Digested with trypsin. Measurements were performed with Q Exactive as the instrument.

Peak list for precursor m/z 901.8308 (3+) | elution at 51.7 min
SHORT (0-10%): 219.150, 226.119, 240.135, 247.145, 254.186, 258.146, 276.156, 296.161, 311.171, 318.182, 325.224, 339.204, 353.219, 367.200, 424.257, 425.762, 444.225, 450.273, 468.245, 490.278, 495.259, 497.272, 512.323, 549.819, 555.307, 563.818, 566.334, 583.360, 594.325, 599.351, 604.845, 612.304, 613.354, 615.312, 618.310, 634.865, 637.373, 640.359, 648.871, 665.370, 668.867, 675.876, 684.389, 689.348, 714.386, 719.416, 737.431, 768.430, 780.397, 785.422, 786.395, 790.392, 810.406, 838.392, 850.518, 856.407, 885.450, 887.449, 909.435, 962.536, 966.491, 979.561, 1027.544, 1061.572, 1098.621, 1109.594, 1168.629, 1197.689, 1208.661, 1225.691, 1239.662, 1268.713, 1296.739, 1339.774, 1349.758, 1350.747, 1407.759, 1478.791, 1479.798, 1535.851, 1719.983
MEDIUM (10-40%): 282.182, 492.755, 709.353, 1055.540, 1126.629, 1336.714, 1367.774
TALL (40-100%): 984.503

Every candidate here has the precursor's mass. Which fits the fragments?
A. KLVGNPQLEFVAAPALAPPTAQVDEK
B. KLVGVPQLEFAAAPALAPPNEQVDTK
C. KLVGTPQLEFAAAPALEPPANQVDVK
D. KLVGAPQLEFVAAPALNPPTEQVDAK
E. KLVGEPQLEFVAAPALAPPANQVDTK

A, peptide KLVGNPQLEFVAAPALAPPTAQVDEK. Matches (b and y ions) = 32 for A, 1 for B, 0 for C, 7 for D and 1 for E.

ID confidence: 99%
Fragment annotation:
m/z 219.150: internal FV-CO
m/z 226.119: internal PQ
m/z 240.135: internal AAP
m/z 247.145: internal FV
m/z 258.146: y2-H2O+
m/z 276.156: y2+
m/z 282.182: internal PAL
m/z 296.161: internal PPT
m/z 311.171: internal AAPA
m/z 318.182: internal FVA
m/z 339.204: internal PQL
m/z 353.219: internal APAL
m/z 367.200: internal APPT
m/z 425.762: b8++
m/z 444.225: y8++
m/z 450.273: internal PALAP
m/z 468.245: internal PQLE
m/z 490.278: b9++
m/z 492.755: y9++
m/z 495.259: internal PPTAQ
m/z 497.272: internal PTAQV
m/z 512.323: b5+
m/z 555.307: b10-NH3++
m/z 563.818: b10++
m/z 594.325: internal PPTAQV
m/z 604.845: b11-NH3++
m/z 612.304: internal PTAQVD
m/z 613.354: b11++
m/z 615.312: internal PQLEF
m/z 618.310: y5+
m/z 640.359: b12-NH3++
m/z 648.871: b12++
m/z 668.867: y13++
m/z 675.876: b13-NH3++
m/z 684.389: b13++
m/z 689.348: y6+
m/z 714.386: internal PQLEFV
m/z 719.416: b7-H2O+
m/z 737.431: b7+
m/z 768.430: b15++
m/z 790.392: y7+
m/z 850.518: b8+
m/z 887.449: y8+
m/z 962.536: b9-NH3+
m/z 966.491: y9-H2O+
m/z 979.561: b9+
m/z 984.503: y9+
m/z 1055.540: y10+
m/z 1098.621: b22-H2O++
m/z 1109.594: b10-NH3+
m/z 1126.629: b10+
m/z 1168.629: y11+
m/z 1208.661: b11-NH3+
m/z 1225.691: b11+
m/z 1239.662: y12+
m/z 1296.739: b12+
m/z 1336.714: y13+
m/z 1339.774: a13+
m/z 1349.758: b13-H2O+
m/z 1350.747: b13-NH3+
m/z 1367.774: b13+
m/z 1407.759: y14+
m/z 1478.791: y15+
m/z 1479.798: y15+ 13C
m/z 1535.851: b15+
m/z 1719.983: b17+